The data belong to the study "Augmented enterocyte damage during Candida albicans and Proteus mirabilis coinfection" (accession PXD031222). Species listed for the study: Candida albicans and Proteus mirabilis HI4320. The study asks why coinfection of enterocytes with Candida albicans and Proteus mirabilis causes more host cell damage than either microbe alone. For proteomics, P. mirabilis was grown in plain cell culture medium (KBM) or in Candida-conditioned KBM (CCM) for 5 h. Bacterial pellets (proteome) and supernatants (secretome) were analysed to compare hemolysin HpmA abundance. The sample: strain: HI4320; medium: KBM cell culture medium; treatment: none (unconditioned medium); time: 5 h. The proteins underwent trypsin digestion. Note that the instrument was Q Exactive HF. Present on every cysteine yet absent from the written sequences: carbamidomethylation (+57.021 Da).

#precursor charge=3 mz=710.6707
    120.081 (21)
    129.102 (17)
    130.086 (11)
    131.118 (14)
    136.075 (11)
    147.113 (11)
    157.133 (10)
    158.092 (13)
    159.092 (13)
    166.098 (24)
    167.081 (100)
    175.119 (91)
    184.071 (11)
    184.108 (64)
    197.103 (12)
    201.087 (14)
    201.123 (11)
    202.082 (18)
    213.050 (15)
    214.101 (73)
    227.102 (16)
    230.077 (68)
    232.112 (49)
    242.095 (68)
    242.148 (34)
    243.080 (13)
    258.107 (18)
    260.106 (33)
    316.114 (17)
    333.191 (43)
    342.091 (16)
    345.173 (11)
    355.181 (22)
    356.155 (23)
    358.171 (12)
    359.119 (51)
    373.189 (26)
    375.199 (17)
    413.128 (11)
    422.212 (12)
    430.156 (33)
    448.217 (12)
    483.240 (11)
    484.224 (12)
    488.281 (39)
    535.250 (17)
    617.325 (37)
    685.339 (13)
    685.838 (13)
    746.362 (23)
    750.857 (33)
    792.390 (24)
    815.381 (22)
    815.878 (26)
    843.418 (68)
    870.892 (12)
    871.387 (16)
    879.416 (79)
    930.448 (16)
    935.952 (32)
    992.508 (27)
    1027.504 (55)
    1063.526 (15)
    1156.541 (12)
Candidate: QMLQEMGREPSPEELAER, 99%
PTMs: none; Calculated mass: 2128.9881 Da; Error: +1.0 ppm; Matched intensity: 54%; Source protein: RNA polymerase sigma factor RpoD (rpoD, B4EW60); Location: 474-491; Taxon: Proteus mirabilis
Ions assigned: 158.092 -> y1-NH3 | 175.119 -> y1 | 201.087 -> int. AE | 227.102 -> int. EP | 232.112 -> a2 | 242.095 -> b2-H2O | 242.148 -> int. LQ | 243.080 -> b2-NH3 | 258.107 -> int. QE | 260.106 -> b2 | 355.181 -> b3-H2O | 358.171 -> y3-NH3 | 373.189 -> b3 | 375.199 -> y3 | 422.212 -> y7^2+ | 483.240 -> b4-H2O | 484.224 -> b4-NH3 | 488.281 -> y4 | 617.325 -> y5 | 685.339 -> y12^2+ | 685.838 -> y12^2+ isotope | 746.362 -> y6 | 750.857 -> y13^2+ | 815.381 -> y14^2+ | 815.878 -> y14^2+ isotope | 843.418 -> y7 | 870.892 -> y15-NH3^2+ | 871.387 -> y15-NH3^2+ isotope | 879.416 -> y15^2+ | 930.448 -> y8 | 935.952 -> y16^2+ | 1027.504 -> y9 | 1156.541 -> y10